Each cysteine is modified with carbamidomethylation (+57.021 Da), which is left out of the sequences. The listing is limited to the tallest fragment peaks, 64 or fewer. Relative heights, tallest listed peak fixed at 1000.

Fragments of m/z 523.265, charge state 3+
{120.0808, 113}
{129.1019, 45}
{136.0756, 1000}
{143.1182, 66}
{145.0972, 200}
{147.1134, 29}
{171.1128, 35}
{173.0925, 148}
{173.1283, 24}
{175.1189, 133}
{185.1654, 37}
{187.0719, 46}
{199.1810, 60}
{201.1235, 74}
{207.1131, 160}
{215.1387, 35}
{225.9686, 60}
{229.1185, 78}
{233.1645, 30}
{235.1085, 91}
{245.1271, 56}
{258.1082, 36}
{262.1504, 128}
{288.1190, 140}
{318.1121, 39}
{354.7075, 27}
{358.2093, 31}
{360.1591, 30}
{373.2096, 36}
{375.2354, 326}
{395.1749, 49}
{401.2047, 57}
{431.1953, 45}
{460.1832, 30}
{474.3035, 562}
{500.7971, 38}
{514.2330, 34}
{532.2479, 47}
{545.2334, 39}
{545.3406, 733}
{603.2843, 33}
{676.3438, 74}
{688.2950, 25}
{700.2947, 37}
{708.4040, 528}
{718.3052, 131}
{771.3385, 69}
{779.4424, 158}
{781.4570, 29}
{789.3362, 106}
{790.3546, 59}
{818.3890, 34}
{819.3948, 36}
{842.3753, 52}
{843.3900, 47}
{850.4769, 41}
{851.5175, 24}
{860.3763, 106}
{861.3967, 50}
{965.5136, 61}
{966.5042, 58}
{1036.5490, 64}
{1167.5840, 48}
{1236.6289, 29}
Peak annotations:
- y1, 175.1189
- y2, 262.1504
- y3, 375.2354
- y4, 474.3035
- y5, 545.3406
- y6, 708.4040
- y6(2+), 354.7075
- y7, 779.4424
- y8, 850.4769
- y9, 965.5136
- y10, 1036.5490
- y11, 1167.5840
- b2, 173.0925
- b3, 288.1190
- b4, 401.2047
- b5, 532.2479
- b6, 603.2843
- b7, 718.3052
- b8, 789.3362
- b9, 860.3763
- y2-NH3, 245.1271
- y3-NH3, 358.2093
- b5-H2O, 514.2330
- b7-H2O, 700.2947
- b8-H2O, 771.3385
- b9-H2O, 842.3753
- a2, 145.0972
- a4, 373.2096
- int(AV-CO), 143.1182
- int(AV), 171.1128
- int(LS-CO), 173.1283
- int(AD), 187.0719
- int(LS), 201.1235
- int(AY-CO), 207.1131
- int(DI), 229.1185
- int(AY), 235.1085
- int(ADA), 258.1082
- int(MAD), 318.1121
- int(DIM), 360.1591
- int(ADIM), 431.1953
- imm(Y), 136.0756
Possible sequences:
1. TADIMADAAYAVLSR (confidence 0.99)
Elemental formula: C67H110N18O23S
Intensity explained: 85%
Bond coverage: 13 of 14
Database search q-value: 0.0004
Precursor neutral mass: 1566.773 Da

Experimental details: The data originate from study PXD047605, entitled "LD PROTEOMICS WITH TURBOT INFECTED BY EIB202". The sample was prepared from Scophthalmus maximus. Sample conditions: material: liver lipid droplets; time: 48 hours post-injection; treatment: PBS injection (control). The proteins underwent trypsin digestion. Setup: Q Exactive HF, HCD.